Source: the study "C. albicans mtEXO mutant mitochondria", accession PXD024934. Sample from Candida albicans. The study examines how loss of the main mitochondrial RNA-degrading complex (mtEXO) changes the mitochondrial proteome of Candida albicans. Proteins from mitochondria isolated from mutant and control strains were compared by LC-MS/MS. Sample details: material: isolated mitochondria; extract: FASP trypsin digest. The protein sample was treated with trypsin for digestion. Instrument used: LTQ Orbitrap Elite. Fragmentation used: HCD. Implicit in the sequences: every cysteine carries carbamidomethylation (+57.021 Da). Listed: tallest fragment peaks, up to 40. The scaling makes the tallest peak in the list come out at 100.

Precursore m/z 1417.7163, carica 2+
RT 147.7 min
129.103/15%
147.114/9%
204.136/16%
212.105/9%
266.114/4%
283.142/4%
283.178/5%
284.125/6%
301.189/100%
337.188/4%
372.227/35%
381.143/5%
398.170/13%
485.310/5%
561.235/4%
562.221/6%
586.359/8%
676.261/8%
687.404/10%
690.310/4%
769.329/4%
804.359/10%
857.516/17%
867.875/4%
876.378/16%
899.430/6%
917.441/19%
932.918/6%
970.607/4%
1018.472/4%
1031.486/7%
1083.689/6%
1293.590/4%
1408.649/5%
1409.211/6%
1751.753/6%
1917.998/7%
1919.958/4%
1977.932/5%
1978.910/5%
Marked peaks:
m/z 129.103: y1-H2O+
m/z 147.114: y1+
m/z 204.136: y2+
m/z 212.105: b2+
m/z 266.114: b3-NH3+
m/z 283.142: b3+
m/z 283.178: y3-H2O+
m/z 284.125: int PAD
m/z 301.189: y3+
m/z 372.227: y4+
m/z 381.143: b4-NH3+
m/z 398.170: b4+
m/z 485.310: y5+
m/z 561.235: b5+
m/z 562.221: int PADYD
m/z 586.359: y6+
m/z 676.261: b6+
m/z 687.404: y7+
m/z 690.310: int PADYDK
m/z 769.329: b13++
m/z 804.359: b7+
m/z 857.516: y9+
m/z 876.378: b15++
m/z 899.430: b8-H2O+
m/z 917.441: b8+
m/z 932.918: b16++
m/z 970.607: y10+
m/z 1031.486: b9+
m/z 1083.689: y11+
m/z 1293.590: b11+
m/z 1409.211: p-NH3++
m/z 1751.753: b15+
m/z 1917.998: y18+
m/z 1977.932: b17+
Candidate sequences:
1. NPADYDKINFDDEVDLIGLTTLAPGK (99%)
Theoretical neutral mass: 2833.4022 Da | Error: +5.6 ppm | Intensity explained: 94% | Backbone bonds with an ion: 20 of 25 | Species: Candida albicans | Precursor neutral mass: 2833.418 Da